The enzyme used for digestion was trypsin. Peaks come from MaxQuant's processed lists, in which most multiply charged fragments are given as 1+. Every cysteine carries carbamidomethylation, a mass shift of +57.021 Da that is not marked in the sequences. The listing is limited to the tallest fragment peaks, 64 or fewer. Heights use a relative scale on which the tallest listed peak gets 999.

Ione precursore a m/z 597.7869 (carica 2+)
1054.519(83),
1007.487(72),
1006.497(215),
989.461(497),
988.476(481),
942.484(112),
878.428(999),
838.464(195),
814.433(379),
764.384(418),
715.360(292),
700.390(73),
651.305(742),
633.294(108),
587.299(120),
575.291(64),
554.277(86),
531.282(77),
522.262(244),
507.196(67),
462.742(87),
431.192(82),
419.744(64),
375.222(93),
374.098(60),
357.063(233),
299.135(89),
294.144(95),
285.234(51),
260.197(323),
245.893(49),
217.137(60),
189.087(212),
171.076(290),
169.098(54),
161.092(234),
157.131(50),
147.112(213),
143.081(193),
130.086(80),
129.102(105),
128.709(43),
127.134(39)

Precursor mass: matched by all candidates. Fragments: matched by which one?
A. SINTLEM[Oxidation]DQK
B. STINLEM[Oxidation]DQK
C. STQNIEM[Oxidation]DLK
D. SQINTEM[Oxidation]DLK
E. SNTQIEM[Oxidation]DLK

STQNIEM[Oxidation]DLK, option C. Matched b and y ions stand at 2 for A, 4 for B, 11 for C, 6 for D and 8 for E.

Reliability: 99%
Ion assignments:
mz,ion
129.102,y1-H2O
130.086,y1-NH3
147.112,y1
161.092,a2
171.076,b2-H2O
189.087,b2
260.197,y2
299.135,b3-H2O
375.222,y3
431.192,b4
522.262,y4
554.277,y9^2
633.294,y5-H2O
651.305,y5
700.390,y6-CH4SO
764.384,y6
814.433,y7-CH4SO
878.428,y7
942.484,y8-CH4SO
988.476,y8-H2O
989.461,y8-NH3
1006.497,y8